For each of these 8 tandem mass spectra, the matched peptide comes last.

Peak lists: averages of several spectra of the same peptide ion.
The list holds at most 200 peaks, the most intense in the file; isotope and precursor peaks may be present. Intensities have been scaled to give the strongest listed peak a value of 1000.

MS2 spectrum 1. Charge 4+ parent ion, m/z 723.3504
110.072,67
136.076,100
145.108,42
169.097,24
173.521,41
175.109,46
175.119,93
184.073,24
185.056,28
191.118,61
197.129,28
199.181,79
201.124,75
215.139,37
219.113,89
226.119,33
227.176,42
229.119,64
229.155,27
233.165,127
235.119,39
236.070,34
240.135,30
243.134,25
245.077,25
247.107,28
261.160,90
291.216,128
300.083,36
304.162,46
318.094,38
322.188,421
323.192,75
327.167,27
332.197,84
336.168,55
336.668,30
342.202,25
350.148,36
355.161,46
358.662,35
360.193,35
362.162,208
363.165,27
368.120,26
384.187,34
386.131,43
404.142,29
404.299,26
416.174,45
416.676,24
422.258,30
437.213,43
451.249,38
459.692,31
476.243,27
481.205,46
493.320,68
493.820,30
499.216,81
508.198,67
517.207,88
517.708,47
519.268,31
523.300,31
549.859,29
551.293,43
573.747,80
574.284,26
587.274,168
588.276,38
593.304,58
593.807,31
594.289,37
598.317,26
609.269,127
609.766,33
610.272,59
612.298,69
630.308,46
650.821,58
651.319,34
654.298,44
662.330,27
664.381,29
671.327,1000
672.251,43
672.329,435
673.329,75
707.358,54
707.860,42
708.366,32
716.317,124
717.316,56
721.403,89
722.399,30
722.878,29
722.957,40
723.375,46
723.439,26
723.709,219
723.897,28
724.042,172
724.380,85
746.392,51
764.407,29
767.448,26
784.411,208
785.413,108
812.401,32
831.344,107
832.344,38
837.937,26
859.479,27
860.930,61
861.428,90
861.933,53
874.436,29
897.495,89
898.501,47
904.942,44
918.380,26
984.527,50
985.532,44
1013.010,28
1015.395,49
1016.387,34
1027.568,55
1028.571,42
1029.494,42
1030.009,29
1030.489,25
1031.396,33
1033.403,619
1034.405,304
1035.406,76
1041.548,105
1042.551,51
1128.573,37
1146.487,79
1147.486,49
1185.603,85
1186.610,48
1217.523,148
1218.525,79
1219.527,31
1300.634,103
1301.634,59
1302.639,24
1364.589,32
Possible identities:
1) [iTRAQ4plex]-GC[Carbamidomethyl]PQEDSDIAFLIDGSGSIIPHDFR, probability 0.99
Peak assignments:
- 671.327: y5
- 1033.403: b8
- 672.329: y5 iso1
- 322.188: y2
- 1034.405: b8 iso1
- 362.162: b2
- 784.411: y6
- 587.274: b4
- 1217.523: b10
- 233.165: int. FL-CO
- 716.317: b5
- 785.413: y6 iso1
- 831.344: b6
- 1041.548: y9
- 1300.634: y12
- 175.119: y1
- 261.160: int. FL
- 897.495: y7
- 219.113: y3 2+
- 1185.603: y11
- 332.197: int. IAF
- 1146.487: b9
- 199.181: int. LI-CO
- 1218.525: b10 iso1
- 1035.406: b8 iso2
- 323.192: y2 iso1
- 673.329: y5 iso2
- 201.124: int. SI
- 110.072: imm H
- 229.119: int. DI
- 1301.634: y12 iso1
- 650.821: y12 2+
- 593.304: y11 2+
- 717.316: b5 iso1
- 336.168: y5 2+
- 707.358: y13 2+
- 1042.551: y9 iso1
- 984.527: y8
- 1147.486: b9 iso1
- 1015.395: b8-H2O
- 1186.610: y11 iso1
- 898.501: y7 iso1
- 355.161: int. PQE
- 985.532: y8 iso1
- 654.298: y5-NH3
- 672.251: int. PQEDSD
- 437.213: y3
- 707.860: y13 2+ iso1
- 227.176: int. LI
- 145.108: whole tag
- 235.119: int. PH
- 832.344: b6 iso1
- 588.276: b4 iso1
- 318.094: int. DSD
- 1128.573: y10
- 300.083: int. DSD-H2O
- 350.148: int. PHD
- 1016.387: b8-H2O iso1
- 651.319: y12 2+ iso1
- 226.119: int. PQ
- 708.366: y13 2+ iso2
- 1364.589: b11
- 593.807: y11 2+ iso1
- 1219.527: b10 iso2
- 336.668: y5 2+ iso1
- 363.165: b2 iso1
- 918.380: b7
- 245.077: int. ED
- 342.202: int. LID
- 1302.639: y12 iso2

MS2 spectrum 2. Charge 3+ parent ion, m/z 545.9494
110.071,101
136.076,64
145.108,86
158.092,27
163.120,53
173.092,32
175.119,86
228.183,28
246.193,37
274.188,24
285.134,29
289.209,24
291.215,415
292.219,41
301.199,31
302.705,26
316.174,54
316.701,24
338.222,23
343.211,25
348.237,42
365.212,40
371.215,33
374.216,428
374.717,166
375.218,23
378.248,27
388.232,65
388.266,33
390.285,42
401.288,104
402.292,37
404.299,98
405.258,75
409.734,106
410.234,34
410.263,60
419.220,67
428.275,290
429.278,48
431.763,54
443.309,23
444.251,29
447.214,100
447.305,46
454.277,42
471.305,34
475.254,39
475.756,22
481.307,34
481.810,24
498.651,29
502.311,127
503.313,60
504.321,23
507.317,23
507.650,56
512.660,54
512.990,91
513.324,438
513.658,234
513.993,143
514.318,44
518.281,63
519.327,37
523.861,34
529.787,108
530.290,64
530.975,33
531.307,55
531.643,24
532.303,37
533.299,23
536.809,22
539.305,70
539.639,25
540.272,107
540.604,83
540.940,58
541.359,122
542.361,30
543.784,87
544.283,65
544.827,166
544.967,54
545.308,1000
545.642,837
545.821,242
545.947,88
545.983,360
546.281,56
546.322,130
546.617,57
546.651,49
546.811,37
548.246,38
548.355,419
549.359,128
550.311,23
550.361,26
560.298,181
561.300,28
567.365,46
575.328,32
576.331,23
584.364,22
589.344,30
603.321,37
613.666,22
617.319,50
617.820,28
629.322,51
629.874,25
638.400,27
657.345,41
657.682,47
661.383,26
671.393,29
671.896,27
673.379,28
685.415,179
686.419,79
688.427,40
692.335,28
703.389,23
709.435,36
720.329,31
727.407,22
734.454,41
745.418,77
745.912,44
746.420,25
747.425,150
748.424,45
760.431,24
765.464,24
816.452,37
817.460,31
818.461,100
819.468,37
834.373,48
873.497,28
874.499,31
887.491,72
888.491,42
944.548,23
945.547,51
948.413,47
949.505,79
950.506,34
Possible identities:
1) [iTRAQ4plex]-GNMLC[Carbamidomethyl]NNFLHK[iTRAQ4plex], probability 0.99
Peak assignments:
- 291.215: y1
- 428.275: y2
- 560.298: b4
- 541.359: y3
- 540.272: p-NH3 3+
- 110.071: imm H
- 447.214: b3
- 545.947: p 3+
- 145.108: whole tag
- 540.604: p-NH3 3+ iso1
- 419.220: a3
- 410.263: y2-H2O
- 540.940: p-NH3 3+ iso2
- 546.617: p 3+ iso2
- 546.281: p 3+ iso1
- 316.174: b2
- 429.278: y2 iso1
- 834.373: b6
- 948.413: b7
- 292.219: y1 iso1
- 688.427: y4
- 532.303: a4
- 720.329: b5
- 542.361: y3 iso1
- 561.300: b4 iso1
- 692.335: a5
- 274.188: y1-NH3
- 533.299: a4 iso1

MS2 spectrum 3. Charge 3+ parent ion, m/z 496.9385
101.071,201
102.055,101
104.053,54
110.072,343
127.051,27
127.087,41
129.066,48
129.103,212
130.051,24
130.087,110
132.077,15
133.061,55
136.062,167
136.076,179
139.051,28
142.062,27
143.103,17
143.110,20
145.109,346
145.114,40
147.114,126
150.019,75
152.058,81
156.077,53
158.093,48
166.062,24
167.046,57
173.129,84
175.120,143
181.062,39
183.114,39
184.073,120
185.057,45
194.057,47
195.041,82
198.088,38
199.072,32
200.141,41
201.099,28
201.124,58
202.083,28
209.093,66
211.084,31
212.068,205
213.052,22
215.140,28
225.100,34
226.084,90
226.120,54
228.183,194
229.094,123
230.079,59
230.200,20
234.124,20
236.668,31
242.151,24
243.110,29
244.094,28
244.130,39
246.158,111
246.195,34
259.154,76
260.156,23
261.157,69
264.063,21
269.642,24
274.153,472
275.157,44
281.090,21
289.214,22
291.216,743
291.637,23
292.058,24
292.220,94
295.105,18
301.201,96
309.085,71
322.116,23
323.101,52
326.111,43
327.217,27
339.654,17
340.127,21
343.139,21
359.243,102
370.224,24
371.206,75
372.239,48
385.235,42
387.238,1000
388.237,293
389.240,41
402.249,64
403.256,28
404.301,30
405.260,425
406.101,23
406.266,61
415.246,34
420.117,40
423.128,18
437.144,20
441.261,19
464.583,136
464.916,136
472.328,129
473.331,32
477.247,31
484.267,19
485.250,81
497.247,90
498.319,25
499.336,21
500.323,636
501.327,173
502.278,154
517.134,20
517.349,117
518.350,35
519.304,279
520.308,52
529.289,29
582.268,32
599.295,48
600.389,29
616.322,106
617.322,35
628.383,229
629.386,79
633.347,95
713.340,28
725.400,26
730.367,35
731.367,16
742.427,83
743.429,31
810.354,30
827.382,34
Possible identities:
1) [iTRAQ4plex]-EIIQNNNNNK[iTRAQ4plex], probability 0.99
Peak assignments:
- 387.238: b2
- 291.216: y1
- 500.323: b3
- 274.153: b1
- 405.260: y2
- 145.109: whole tag
- 388.237: b2 iso1
- 519.304: y3
- 628.383: b4
- 101.071: imm Q
- 501.327: b3 iso1
- 502.278: y3-NH3
- 472.328: a3
- 229.094: int. NN
- 246.158: a1
- 616.322: y4-NH3
- 359.243: a2
- 102.055: imm E
- 633.347: y4
- 292.220: y1 iso1
- 742.427: b5
- 629.386: b4 iso1
- 406.266: y2 iso1
- 520.308: y3 iso1
- 275.157: b1 iso1
- 389.240: b2 iso2
- 730.367: y5-NH3
- 617.322: y4-NH3 iso1
- 473.331: a3 iso1
- 743.429: b5 iso1
- 243.110: int. QN
- 600.389: a4
- 201.099: int. NN-CO
- 725.400: b5-NH3
- 242.151: int. IQ
- 343.139: int. NNN
- 731.367: y5-NH3 iso1

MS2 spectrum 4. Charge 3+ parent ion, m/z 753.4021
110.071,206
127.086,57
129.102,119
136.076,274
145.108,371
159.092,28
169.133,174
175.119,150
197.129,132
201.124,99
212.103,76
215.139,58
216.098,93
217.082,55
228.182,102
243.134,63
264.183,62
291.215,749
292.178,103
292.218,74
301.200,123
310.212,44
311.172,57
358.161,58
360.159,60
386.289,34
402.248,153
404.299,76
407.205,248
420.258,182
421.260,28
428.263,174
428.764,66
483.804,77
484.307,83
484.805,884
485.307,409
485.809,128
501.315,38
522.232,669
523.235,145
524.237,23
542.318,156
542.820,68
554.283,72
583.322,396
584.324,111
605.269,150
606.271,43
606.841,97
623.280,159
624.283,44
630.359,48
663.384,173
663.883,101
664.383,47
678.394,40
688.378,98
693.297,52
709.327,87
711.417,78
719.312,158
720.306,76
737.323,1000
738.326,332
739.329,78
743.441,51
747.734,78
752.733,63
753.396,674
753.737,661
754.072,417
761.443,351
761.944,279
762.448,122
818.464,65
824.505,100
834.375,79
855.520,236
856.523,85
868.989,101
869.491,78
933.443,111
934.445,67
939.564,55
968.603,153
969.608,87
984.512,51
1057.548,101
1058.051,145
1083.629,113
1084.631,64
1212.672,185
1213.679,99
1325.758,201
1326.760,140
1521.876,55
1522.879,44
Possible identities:
1) [iTRAQ4plex]-FDDTNPVLEDIK[iTRAQ4plex]YEK[iTRAQ4plex], probability 0.99
Peak assignments:
- 737.323: b5
- 484.805: y5 2+
- 291.215: y1
- 753.396: p 3+
- 522.232: b3
- 753.737: p 3+ iso1
- 754.072: p 3+ iso2
- 485.307: y5 2+ iso1
- 583.322: y3
- 145.108: whole tag
- 761.443: y10 2+
- 738.326: b5 iso1
- 761.944: y10 2+ iso1
- 136.076: imm Y
- 407.205: b2
- 855.520: y4
- 1325.758: y8
- 1212.672: y7
- 420.258: y2
- 428.263: y4 2+
- 169.133: int. PV-CO
- 663.384: y8 2+
- 623.280: b4
- 719.312: b5-H2O
- 542.318: y6 2+
- 968.603: y5
- 402.248: y2-H2O
- 605.269: b4-H2O
- 523.235: b3 iso1
- 1326.760: y8 iso1
- 197.129: int. PV
- 485.809: y5 2+ iso2
- 762.448: y10 2+ iso2
- 1083.629: y6
- 584.324: y3 iso1
- 933.443: b7
- 292.178: b1
- 868.989: y12 2+
- 663.883: y8 2+ iso1
- 1213.679: y7 iso1
- 606.841: y7 2+
- 216.098: int. TN
- 969.608: y5 iso1
- 709.327: a5
- 856.523: y4 iso1
- 834.375: b6
- 747.734: p-NH3 3+
- 739.329: b5 iso2
- 869.491: y12 2+ iso1
- 212.103: int. NP
- 720.306: b5-H2O iso1
- 292.218: y1 iso1
- 554.283: int. PVLED
- 542.820: y6 2+ iso1
- 934.445: b7 iso1
- 428.764: y4 2+ iso1
- 818.464: y11 2+
- 1084.631: y6 iso1
- 243.134: int. LE
- 264.183: a1
- 358.161: int. LED
- 215.139: int. LE-CO
- 311.172: int. NPV
- 217.082: int. DT
- 1521.876: y10
- 630.359: int. EDIK[iTRAQ4plex]
- 664.383: int. DIK[iTRAQ4plex]Y
- 1522.879: y10 iso1
- 624.283: b4 iso1
- 310.212: int. PVL
- 606.271: b4-H2O iso1
- 678.394: int. IK[iTRAQ4plex]YE
- 501.315: int. DIK[iTRAQ4plex]
- 386.289: int. IK[iTRAQ4plex]
- 421.260: y2 iso1
- 524.237: b3 iso2

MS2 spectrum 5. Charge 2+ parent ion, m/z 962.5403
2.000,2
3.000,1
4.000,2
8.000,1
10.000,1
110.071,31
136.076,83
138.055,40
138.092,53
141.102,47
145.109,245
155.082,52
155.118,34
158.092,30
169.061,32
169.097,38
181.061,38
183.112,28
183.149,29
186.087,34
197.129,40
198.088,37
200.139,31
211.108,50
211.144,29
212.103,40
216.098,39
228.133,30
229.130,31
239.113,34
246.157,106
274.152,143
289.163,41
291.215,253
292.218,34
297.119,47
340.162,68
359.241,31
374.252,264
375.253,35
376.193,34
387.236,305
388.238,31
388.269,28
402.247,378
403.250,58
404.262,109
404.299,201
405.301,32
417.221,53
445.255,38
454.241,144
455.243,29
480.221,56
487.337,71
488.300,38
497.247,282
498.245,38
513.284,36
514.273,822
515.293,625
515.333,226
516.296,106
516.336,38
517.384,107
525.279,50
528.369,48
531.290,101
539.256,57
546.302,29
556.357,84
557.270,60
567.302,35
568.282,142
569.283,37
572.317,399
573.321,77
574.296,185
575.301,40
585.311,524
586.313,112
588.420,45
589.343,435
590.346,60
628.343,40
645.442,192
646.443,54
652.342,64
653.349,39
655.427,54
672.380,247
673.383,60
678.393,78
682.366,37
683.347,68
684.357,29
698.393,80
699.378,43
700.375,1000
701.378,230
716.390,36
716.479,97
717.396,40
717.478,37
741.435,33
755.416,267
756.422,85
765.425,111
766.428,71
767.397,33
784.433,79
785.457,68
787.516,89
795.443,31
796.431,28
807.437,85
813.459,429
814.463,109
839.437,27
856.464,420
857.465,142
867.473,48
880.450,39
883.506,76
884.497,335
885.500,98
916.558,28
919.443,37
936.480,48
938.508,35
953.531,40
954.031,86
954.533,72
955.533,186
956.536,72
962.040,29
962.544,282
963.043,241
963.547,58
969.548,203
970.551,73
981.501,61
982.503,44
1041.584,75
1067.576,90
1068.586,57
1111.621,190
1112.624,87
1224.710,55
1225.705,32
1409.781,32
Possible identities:
1) [iTRAQ4plex]-ELQGQIAAITGIAPGGQR, probability 0.99
Peak assignments:
- 700.375: b5
- 514.273: y5
- 515.293: b3
- 585.311: y6
- 813.459: b6
- 856.464: y9
- 572.317: b4
- 884.497: b7
- 387.236: b2
- 497.247: y5-NH3
- 962.544: p 2+
- 755.416: y8
- 672.380: a5
- 145.109: whole tag
- 963.043: p 2+ iso1
- 701.378: b5 iso1
- 969.548: y10
- 1111.621: y12
- 955.533: b8
- 274.152: b1
- 857.465: y9 iso1
- 568.282: y6-NH3
- 586.313: y6 iso1
- 814.463: b6 iso1
- 516.296: b3 iso1
- 246.157: a1
- 885.500: b7 iso1
- 1112.624: y12 iso1
- 954.031: p-NH3 2+
- 756.422: y8 iso1
- 698.393: y7
- 573.321: b4 iso1
- 970.551: y10 iso1
- 954.533: p-NH3 2+ iso1
- 956.536: b8 iso1
- 785.457: a6
- 340.162: int. PGGQ
- 683.347: b5-NH3
- 673.383: a5 iso1
- 963.547: p 2+ iso2
- 1224.710: y13
- 417.221: y4
- 155.082: int. PG
- 867.473: b7-NH3
- 141.102: int. AP-CO
- 212.103: int. PGG
- 953.531: p-H2O 2+
- 169.097: int. AP
- 498.245: y5-NH3 iso1
- 569.283: y6-NH3 iso1
- 682.366: b5-H2O
- 938.508: b8-NH3
- 186.087: int. QG
- 1225.705: y13 iso1
- 1409.781: y15
- 359.241: a2
- 795.443: b6-H2O
- 388.238: b2 iso1
- 158.092: y1-NH3
- 684.357: b5-NH3 iso1
- 796.431: b6-NH3
- 839.437: y9-NH3

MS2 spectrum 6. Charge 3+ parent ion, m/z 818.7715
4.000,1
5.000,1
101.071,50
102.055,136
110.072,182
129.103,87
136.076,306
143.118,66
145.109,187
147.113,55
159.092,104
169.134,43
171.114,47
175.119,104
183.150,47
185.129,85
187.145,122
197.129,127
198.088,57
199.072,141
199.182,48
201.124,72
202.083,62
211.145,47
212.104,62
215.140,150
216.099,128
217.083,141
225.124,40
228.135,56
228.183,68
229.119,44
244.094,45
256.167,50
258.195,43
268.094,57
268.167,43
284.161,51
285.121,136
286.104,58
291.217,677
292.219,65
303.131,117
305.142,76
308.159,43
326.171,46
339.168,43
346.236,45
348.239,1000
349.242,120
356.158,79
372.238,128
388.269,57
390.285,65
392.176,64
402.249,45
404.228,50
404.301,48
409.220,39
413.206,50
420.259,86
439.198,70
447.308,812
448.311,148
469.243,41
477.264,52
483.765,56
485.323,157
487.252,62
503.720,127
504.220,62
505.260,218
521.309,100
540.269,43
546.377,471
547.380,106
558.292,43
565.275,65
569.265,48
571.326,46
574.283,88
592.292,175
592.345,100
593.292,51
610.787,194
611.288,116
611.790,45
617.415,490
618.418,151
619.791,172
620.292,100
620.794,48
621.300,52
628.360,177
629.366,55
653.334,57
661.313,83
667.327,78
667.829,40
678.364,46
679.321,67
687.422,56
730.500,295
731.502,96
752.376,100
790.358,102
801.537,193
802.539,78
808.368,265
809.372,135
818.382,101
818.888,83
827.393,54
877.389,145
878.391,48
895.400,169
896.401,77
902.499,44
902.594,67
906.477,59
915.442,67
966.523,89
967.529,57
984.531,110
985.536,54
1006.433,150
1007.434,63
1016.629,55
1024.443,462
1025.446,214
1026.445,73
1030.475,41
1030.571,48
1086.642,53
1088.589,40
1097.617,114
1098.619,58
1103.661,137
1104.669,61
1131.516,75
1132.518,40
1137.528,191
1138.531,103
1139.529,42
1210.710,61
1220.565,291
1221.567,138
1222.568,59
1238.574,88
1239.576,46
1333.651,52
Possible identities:
1) [iTRAQ4plex]-C[Carbamidomethyl]SLSSESELTISNTALAVVGK[iTRAQ4plex], probability 0.99
Peak assignments:
- 348.239: y2
- 447.308: y3
- 291.217: y1
- 617.415: y5
- 546.377: y4
- 1024.443: b8
- 730.500: y6
- 1220.565: b10-H2O
- 808.368: b6
- 505.260: b3
- 1025.446: b8 iso1
- 801.537: y7
- 1137.528: b9
- 145.109: whole tag
- 592.292: b4
- 895.400: b7
- 618.418: y5 iso1
- 215.140: int. LT
- 1006.433: b8-H2O
- 448.311: y3 iso1
- 877.389: b7-H2O
- 199.072: int. SE-H2O
- 217.083: int. SE
- 1221.567: b10-H2O iso1
- 1103.661: y10
- 285.121: int. SNT-H2O
- 102.055: imm E
- 809.372: b6 iso1
- 216.099: int. NT
- 197.129: int. LT-H2O
- 187.145: int. LT-CO
- 349.242: y2 iso1
- 303.131: int. SNT
- 547.380: y4 iso1
- 1138.531: b9 iso1
- 790.358: b6-H2O
- 731.502: y6 iso1
- 966.523: y18-H2O 2+
- 574.283: b4-H2O
- 1238.574: b10
- 185.129: int. AL
- 661.313: b5-H2O
- 802.539: y7 iso1
- 896.401: b7 iso1
- 305.142: b1
- 1026.445: b8 iso2
- 201.124: int. SL
- 902.594: y8
- 679.321: b5
- 143.118: int. AV-CO
- 292.219: y1 iso1
- 392.176: b2
- 1007.434: b8-H2O iso1
- 487.252: b3-H2O
- 202.083: int. SN
- 1104.669: y10 iso1
- 1222.568: b10-H2O iso2
- 198.088: int. NT-H2O
- 1016.629: y9
- 1086.642: y10-NH3
- 477.264: a3
- 1333.651: b11-H2O
- 593.292: b4 iso1
- 256.167: int. ALA
- 878.391: b7-H2O iso1
- 171.114: int. AV
- 1239.576: b10 iso1
- 1139.529: b9 iso2

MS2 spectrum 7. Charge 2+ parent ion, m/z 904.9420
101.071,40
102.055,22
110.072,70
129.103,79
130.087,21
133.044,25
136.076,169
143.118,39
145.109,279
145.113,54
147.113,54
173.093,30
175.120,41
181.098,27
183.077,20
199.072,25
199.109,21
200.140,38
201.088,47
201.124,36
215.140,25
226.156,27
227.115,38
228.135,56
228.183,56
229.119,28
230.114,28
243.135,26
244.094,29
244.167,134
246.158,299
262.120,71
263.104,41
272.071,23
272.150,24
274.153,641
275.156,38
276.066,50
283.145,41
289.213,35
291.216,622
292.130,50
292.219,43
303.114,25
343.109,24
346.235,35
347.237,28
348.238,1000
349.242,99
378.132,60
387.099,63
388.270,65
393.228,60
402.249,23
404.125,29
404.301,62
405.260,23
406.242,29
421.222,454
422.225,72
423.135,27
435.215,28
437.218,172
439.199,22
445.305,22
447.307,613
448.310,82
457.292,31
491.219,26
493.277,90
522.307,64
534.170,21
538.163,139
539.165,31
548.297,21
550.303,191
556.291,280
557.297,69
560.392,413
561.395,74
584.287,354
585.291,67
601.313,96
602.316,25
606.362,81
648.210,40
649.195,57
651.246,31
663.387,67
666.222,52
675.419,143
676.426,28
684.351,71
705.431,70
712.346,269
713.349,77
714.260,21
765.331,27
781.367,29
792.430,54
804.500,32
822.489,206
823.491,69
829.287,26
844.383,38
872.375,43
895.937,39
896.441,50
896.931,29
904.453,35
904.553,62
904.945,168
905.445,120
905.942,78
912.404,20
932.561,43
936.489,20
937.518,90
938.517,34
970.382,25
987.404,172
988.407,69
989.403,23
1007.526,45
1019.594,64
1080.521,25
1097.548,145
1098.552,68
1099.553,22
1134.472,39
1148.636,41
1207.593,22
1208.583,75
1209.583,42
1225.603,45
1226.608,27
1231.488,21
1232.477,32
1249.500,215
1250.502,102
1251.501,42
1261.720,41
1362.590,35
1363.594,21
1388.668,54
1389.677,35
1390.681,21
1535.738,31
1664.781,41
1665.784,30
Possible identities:
1) [iTRAQ4plex]-EFYQC[Carbamidomethyl]DFDIVGK[iTRAQ4plex], probability 0.99
Peak assignments:
- 348.238: y2
- 274.153: b1
- 291.216: y1
- 447.307: y3
- 421.222: b2
- 560.392: y4
- 584.287: b3
- 246.158: a1
- 556.291: a3
- 145.109: whole tag
- 712.346: b4
- 1249.500: b8
- 822.489: y6
- 987.404: b6
- 136.076: imm Y
- 904.945: p 2+
- 1097.548: y8
- 675.419: y5
- 538.163: int. C[Carbamidomethyl]DFD
- 905.445: p 2+ iso1
- 1250.502: b8 iso1
- 349.242: y2 iso1
- 937.518: y7
- 448.310: y3 iso1
- 905.942: p 2+ iso2
- 713.349: b4 iso1
- 1208.583: y9-NH3
- 561.395: y4 iso1
- 422.225: b2 iso1
- 684.351: a4
- 823.491: y6 iso1
- 557.297: a3 iso1
- 988.407: b6 iso1
- 1098.552: y8 iso1
- 585.291: b3 iso1
- 378.132: int. DFD
- 393.228: a2
- 1388.668: y10
- 292.130: int. YQ
- 276.066: int. C[Carbamidomethyl]D
- 896.441: p-NH3 2+
- 1225.603: y9
- 872.375: b5
- 292.219: y1 iso1
- 1251.501: b8 iso2
- 1209.583: y9-NH3 iso1
- 263.104: int. DF
- 101.071: imm Q
- 895.937: p-H2O 2+
- 1134.472: b7
- 844.383: a5
- 275.156: b1 iso1
- 201.124: int. DI-CO
- 1362.590: b9
- 1389.677: y10 iso1
- 938.517: y7 iso1
- 1232.477: b8-NH3
- 1535.738: y11
- 539.165: int. C[Carbamidomethyl]DFD iso1
- 404.125: int. QC[Carbamidomethyl]D
- 896.931: p-NH3 2+ iso1
- 676.426: y5 iso1
- 229.119: int. DI
- 1226.608: y9 iso1
- 423.135: int. C[Carbamidomethyl]DF
- 491.219: int. DFDI
- 133.044: imm C(cam)
- 970.382: b6-NH3
- 1080.521: y8-NH3
- 989.403: b6 iso2
- 102.055: imm E
- 1207.593: y9-H2O
- 439.199: int. FYQ
- 1099.553: y8 iso2
- 1390.681: y10 iso2
- 1231.488: b8-H2O
- 1363.594: b9 iso1

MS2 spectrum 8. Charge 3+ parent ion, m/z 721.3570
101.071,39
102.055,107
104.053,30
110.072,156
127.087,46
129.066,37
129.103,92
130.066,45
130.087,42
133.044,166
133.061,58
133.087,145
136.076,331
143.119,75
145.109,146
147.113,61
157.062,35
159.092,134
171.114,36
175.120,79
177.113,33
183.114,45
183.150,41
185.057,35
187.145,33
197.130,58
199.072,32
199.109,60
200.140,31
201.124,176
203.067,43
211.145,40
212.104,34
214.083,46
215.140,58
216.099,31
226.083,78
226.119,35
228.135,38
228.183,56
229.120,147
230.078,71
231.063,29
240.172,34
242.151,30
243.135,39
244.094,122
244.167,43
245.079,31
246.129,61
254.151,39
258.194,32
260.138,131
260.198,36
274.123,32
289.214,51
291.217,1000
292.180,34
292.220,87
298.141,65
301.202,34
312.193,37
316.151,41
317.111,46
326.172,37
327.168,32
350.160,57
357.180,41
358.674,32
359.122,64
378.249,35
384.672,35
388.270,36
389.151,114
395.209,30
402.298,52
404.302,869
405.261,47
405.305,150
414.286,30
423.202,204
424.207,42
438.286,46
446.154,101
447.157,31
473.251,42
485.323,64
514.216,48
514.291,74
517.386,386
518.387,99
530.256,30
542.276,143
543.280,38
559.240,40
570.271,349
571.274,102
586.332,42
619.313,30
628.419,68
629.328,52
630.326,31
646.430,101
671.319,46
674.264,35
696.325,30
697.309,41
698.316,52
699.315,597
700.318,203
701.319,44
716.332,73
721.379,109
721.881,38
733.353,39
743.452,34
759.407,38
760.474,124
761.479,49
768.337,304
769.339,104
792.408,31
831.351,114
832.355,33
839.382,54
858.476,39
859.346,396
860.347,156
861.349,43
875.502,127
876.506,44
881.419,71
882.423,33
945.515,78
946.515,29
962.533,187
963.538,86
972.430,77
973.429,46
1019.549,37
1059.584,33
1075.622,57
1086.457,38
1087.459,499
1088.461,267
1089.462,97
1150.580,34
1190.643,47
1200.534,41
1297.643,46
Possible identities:
1) [iTRAQ4plex]-DYFEC[Carbamidomethyl]IDLSDNEIIK[iTRAQ4plex], probability 0.99
Peak assignments:
- 291.217: y1
- 404.302: y2
- 699.315: b4
- 1087.459: b7
- 859.346: b5
- 517.386: y3
- 570.271: b3
- 136.076: imm Y
- 1088.461: b7 iso1
- 423.202: b2
- 700.318: b4 iso1
- 962.533: y7
- 201.124: int. LS
- 133.044: imm C(cam)
- 860.347: b5 iso1
- 405.305: y2 iso1
- 229.120: int. ID
- 145.109: whole tag
- 542.276: a3
- 260.138: b1
- 875.502: y6
- 760.474: y5
- 244.094: int. NE
- 389.151: int. C[Carbamidomethyl]ID
- 831.351: a5
- 102.055: imm E
- 571.274: b3 iso1
- 646.430: y4
- 446.154: int. SDNE
- 518.387: y3 iso1
- 1089.462: b7 iso2
- 292.220: y1 iso1
- 963.538: y7 iso1
- 945.515: y7-NH3
- 226.083: int. NE-H2O
- 972.430: b6
- 230.078: int. DN
- 628.419: y4-H2O
- 298.141: int. DLS-H2O
- 359.122: int. DNE
- 246.129: int. C[Carbamidomethyl]I-CO
- 215.140: int. EI-CO
- 1075.622: y8
- 761.479: y5 iso1
- 1190.643: y9
- 973.429: b6 iso1
- 317.111: int. SDN
- 671.319: a4
- 183.114: int. LS-H2O
- 876.506: y6 iso1
- 701.319: b4 iso2
- 861.349: b5 iso2
- 203.067: int. SD
- 424.207: b2 iso1
- 1200.534: b8
- 316.151: int. DLS
- 357.180: int. NEI
- 858.476: y6-NH3
- 243.135: int. EI
- 543.280: a3 iso1
- 185.057: int. SD-H2O
- 743.452: y5-NH3
- 832.355: a5 iso1
- 274.123: int. C[Carbamidomethyl]I
- 216.099: int. NE-CO
- 447.157: int. SDNE iso1
- 395.209: a2
- 946.515: y7-NH3 iso1

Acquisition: The sample under study is from Plasmodium falciparum. Dissociation method: HCD.